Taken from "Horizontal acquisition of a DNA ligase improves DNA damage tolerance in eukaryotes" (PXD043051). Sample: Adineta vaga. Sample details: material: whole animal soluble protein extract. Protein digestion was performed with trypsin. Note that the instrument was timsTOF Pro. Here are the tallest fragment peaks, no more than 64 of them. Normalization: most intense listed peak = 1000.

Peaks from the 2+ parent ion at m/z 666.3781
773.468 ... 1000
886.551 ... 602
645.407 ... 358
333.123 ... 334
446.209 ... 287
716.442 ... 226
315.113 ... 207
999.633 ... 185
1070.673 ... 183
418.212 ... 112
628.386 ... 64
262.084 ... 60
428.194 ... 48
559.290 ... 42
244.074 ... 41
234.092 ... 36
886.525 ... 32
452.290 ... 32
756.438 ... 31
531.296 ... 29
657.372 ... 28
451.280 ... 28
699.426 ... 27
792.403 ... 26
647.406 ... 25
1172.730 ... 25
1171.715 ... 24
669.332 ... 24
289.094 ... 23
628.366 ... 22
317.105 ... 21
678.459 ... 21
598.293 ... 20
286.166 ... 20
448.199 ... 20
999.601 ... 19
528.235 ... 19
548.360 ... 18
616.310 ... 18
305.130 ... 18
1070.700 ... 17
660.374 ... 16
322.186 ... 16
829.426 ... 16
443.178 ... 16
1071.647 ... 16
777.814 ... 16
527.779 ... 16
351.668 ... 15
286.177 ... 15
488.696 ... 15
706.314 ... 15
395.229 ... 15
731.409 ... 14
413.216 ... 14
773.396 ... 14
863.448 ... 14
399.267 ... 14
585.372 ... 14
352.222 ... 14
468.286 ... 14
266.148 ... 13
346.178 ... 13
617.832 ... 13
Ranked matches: {"C[Carbamidomethyl]TALIGAPIIFR": 0.99}
Modified residues: carbamidomethylation on C1
Formula: C61H102N16O15S
Precursor error: -1.1 ppm
Share of listed intensity explained: 86%
Bonds covered: 9 of 11
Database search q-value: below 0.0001
Peak identities:
773.468 → y7
886.551 → y8
645.407 → y5
333.123 → b3
446.209 → b4
716.442 → y6
315.113 → b3-18
999.633 → y9
1070.673 → y10
418.212 → a4
628.386 → y5-17
262.084 → b2
428.194 → b4-18
559.290 → b5
244.074 → b2-18
234.092 → a2
756.438 → y7-17
531.296 → a5
657.372 → parent-18^2
699.426 → y6-17
1171.715 → y11
669.332 → b7-18
598.293 → b6-18
548.360 → y4
616.310 → b6
305.130 → a3
322.186 → y2
286.177 → internal TAL